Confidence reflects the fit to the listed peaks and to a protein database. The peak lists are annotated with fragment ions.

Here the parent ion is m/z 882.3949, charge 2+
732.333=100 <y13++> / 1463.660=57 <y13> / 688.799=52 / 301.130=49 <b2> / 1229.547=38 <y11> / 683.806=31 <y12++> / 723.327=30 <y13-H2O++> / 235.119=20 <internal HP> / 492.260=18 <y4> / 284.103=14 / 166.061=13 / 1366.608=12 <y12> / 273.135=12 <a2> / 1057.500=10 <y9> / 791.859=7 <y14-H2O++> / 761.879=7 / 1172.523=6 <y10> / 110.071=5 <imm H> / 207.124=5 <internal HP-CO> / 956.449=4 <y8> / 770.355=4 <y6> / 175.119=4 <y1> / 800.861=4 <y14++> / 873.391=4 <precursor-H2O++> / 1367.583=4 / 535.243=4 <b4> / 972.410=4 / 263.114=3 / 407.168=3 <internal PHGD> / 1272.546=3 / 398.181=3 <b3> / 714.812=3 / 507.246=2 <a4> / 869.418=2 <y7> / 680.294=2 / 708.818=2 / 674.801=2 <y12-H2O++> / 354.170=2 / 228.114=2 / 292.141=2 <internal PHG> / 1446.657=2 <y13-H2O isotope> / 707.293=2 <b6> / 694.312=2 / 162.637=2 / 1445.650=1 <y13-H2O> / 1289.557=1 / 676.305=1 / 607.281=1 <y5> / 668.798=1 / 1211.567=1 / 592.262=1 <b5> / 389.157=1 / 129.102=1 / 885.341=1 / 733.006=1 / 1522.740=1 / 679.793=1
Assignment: YHPHGDTSVYDSMVR
Estimated probability: 99%
Modified residues: none
Molecular formula: C76H110N22O25S
Calculated mass: 1762.7733 Da
Mass error: +1.1 ppm
Bond coverage: 12 of 14
From protein: DNA gyrase subunit A (gyrA, F0RHG5)
Location: 76-90
Organism: Cellulophaga lytica
Observed mass: 1762.775 Da

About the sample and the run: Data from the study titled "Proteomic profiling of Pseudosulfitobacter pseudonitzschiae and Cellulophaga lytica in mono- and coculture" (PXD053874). The study's record names Cellulophaga lytica and Pseudosulfitobacter pseudonitzschiae. The sample: material: cells from agar colonies; medium: RMAR agar (1.2% agar). Proteolysis was carried out with trypsin. Acquired on Orbitrap Exploris 480 with HCD.